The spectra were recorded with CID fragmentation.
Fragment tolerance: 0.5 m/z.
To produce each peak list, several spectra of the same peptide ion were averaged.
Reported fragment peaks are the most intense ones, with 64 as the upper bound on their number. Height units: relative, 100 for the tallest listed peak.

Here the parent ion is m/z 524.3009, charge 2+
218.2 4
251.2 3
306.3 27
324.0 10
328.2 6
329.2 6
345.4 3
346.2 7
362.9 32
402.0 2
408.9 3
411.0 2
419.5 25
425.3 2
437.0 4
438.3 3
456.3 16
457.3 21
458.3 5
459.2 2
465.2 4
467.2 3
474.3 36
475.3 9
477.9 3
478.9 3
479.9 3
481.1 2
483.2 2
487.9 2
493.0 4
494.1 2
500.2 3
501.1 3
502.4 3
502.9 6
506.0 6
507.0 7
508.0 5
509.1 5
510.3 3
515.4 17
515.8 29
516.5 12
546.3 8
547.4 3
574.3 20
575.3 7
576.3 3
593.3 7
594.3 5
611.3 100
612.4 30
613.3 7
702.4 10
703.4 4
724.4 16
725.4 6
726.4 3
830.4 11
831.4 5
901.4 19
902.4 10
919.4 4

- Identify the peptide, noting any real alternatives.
  Q[Gln->pyro-Glu]VLLHQQAK (prob. 99%)

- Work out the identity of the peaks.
  218.2 (y2), 306.3 (y5^2 or b3-H2O), 328.2 (y3-H2O), 346.2 (y3), 362.9 (y6^2), 419.5 (y7^2), 457.3 (y4-NH3), 458.3 (y4-NH3 iso1), 474.3 (y4), 475.3 (y4 iso1), 515.4 (precursor-H2O^2), 546.3 (a5), 574.3 (b5), 575.3 (b5 iso1), 593.3 (y5-H2O), 611.3 (y5), 612.4 (y5 iso1), 702.4 (b6), 703.4 (b6 iso1), 724.4 (y6), 725.4 (y6 iso1), 830.4 (b7), 831.4 (b7 iso1), 901.4 (b8), 902.4 (b8 iso1)

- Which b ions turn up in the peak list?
  b5, b6, b7 and b8.

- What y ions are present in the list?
  y2, y3, y4, y5, y6 and y7.

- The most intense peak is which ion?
  You are looking at y5 at m/z 611.3, which corresponds to the last 5 residues (HQQAK), charge 1+.

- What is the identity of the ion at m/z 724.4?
  m/z 724.4 = y6; the last 6 residues (LHQQAK), charge 1+.